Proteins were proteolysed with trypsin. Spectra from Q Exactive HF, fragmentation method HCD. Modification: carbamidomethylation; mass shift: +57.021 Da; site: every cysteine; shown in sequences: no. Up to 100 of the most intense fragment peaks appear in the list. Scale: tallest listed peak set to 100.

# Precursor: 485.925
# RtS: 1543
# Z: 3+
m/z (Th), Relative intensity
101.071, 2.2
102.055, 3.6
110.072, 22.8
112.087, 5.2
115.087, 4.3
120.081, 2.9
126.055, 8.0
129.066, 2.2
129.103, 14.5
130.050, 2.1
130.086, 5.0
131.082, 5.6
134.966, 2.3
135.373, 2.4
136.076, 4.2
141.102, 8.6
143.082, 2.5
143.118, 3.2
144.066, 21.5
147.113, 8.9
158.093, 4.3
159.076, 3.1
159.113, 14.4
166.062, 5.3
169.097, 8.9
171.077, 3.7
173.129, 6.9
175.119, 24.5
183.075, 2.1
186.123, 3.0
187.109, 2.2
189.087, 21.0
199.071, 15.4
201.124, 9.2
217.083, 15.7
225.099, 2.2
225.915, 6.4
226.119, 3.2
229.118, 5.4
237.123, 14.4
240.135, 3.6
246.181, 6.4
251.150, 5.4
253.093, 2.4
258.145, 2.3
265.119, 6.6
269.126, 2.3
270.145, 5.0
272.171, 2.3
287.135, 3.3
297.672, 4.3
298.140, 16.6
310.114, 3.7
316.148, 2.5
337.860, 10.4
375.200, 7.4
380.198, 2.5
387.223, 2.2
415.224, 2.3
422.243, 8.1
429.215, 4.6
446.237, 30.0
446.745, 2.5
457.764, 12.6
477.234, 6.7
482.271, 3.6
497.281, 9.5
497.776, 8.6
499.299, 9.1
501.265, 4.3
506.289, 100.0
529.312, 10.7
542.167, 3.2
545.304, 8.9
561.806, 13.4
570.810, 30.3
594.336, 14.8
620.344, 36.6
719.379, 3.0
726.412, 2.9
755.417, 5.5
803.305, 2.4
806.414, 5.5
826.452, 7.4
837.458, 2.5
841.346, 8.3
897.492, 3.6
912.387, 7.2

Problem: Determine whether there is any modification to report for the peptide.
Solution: No, there is none to report.

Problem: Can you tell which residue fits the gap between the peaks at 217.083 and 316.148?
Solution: The spacing of 99.065 matches valine (V), whose residue mass is 99.068.

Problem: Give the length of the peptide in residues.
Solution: 14 residues long.

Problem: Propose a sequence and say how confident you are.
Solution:
* DTVEPAASRPSLGR (99%)

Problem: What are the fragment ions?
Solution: 102.055 Imm-E | 112.087 Imm-R-NH3 | 115.087 internal AA-CO | 131.082 internal AS-CO | 141.102 internal PA-CO | 143.082 internal AA | 158.093 y1-NH3 | 159.076 internal AS | 169.097 internal PA | 173.129 internal TV-CO | 175.119 y1 | 189.087 a2 | 199.071 b2-H2O | 201.124 internal TV | 217.083 b2 | 229.118 internal VE | 240.135 internal PAA | 258.145 internal SLG | 298.140 b3-H2O | 316.148 b3 | 422.243 y8++ | 457.764 y9++ | 497.281 y10-H2O++ | 497.776 y10-NH3++ | 506.289 y10++ | 529.312 y5 | 561.806 y11-H2O++ | 570.810 y11++ | 620.344 y12++ | 755.417 y7-NH3 | 826.452 y8-NH3 | 897.492 y9-NH3